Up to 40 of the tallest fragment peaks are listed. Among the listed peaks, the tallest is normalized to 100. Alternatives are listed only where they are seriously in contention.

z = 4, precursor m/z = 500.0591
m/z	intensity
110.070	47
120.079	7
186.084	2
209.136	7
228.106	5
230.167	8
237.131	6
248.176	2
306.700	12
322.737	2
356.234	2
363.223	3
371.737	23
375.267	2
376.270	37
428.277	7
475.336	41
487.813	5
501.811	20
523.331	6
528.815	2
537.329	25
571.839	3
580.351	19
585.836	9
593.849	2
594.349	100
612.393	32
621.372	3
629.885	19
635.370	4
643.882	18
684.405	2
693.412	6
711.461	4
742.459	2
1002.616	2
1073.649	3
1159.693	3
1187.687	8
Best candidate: RK[TMT6plex]LDLFANVVHVK[TMT6plex], probability 0.99
Theoretical neutral mass: 1996.2351 Da
Precursor error: -13.9 ppm
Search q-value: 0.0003
Source protein: Isocitrate dehydrogenase [NAD] subunit, mitochondrial (Idh3b, Q91VA7)
Position in protein: 133-145
Protein's organism: Mus musculus
Observed mass: 1996.207 Da
Annotated peaks: b8²⁺ (594.349), immonium H (110.070), y2 (475.336), y1 (376.270), y3 (612.393), b7²⁺ (537.329), b4²⁺ (371.737), b6²⁺ (501.811), b9²⁺ (643.882), y3²⁺ (306.700), b8-NH3²⁺ (585.836), intact tag (230.167), b8 (1187.687), b5²⁺ (428.277), immonium F (120.079), internal VH-CO (209.136), b10²⁺ (693.412), internal VH (237.131), y4 (711.461), b9-NH3²⁺ (635.370), y8²⁺ (571.839), b7 (1073.649), a8 (1159.693), b4-NH3²⁺ (363.223), b7-NH3²⁺ (528.815), b4 (742.459), b6 (1002.616), b10-H2O²⁺ (684.405), internal AN (186.084), y4²⁺ (356.234)

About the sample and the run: The sample derives from Mus musculus. Proteins were cut into peptides with trypsin. Acquisition details: instrument Orbitrap Exploris 240, fragmentation HCD.